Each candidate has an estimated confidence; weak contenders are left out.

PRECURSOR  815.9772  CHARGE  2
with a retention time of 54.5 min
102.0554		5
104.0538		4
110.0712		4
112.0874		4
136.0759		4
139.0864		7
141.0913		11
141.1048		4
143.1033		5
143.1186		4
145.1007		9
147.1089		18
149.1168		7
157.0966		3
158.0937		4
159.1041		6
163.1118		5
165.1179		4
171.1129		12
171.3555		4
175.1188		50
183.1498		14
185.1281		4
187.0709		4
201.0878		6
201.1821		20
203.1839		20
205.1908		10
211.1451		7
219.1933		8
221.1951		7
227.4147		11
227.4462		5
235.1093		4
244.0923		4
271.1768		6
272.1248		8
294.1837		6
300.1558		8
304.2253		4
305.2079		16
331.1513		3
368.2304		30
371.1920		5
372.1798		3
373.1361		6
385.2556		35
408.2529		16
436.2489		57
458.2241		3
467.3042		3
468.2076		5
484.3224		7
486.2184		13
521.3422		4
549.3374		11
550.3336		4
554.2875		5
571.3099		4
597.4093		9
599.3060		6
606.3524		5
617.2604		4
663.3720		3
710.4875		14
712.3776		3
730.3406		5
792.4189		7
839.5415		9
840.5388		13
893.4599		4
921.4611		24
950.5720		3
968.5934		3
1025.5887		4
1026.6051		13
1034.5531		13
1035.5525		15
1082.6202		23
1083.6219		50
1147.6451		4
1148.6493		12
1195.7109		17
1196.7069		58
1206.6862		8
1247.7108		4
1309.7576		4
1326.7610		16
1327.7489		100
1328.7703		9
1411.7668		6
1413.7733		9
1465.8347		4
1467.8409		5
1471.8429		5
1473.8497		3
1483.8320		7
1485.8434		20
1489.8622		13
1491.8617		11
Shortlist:
- [iTRAQ8plex]-MLGGEEILVPLR 99%
Molecular formula: C66[13C]7H127N18[15N]O20S
Monoisotopic mass: 1629.9431 Da
Error: -2.0 ppm
Bonds covered: 10 of 11
Observed mass: 1629.940 Da
Order taken from the database: P10-L11
Peak identities: E immonium = 102.0554; M immonium = 104.0538; R-NH3 immonium = 112.0874; y(1)-NH3 = 158.0937; y(1) = 175.1188; internal-GGE = 244.0923; y(2)-NH3 = 271.1768; y(3)-NH3 = 368.2304; internal-GGEE = 373.1361; y(3) = 385.2556; a(1) = 408.2529; b(1) = 436.2489; y(4)-NH3 = 467.3042; y(4) = 484.3224; a(2) = 521.3422; b(2) = 549.3374; y(5) = 597.4093; b(3) = 606.3524; b(4) = 663.3720; y(6) = 710.4875; b(5) = 792.4189; y(7) = 839.5415; b(6) = 921.4611; y(8)-H2O = 950.5720; y(8) = 968.5934; y(9) = 1025.5887; b(7) = 1034.5531; b(7) isotope = 1035.5525; y(10) = 1082.6202; b(8) = 1147.6451; y(11) = 1195.7109

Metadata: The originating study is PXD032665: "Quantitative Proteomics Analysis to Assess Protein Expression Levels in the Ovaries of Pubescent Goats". The origin of the sample is Capra hircus. Sample conditions: strain: Anhui white goat; material: ovary; itraq mix: prepubertal and pubertal ovaries. Digestion: trypsin. Which instrument? Q Exactive HF.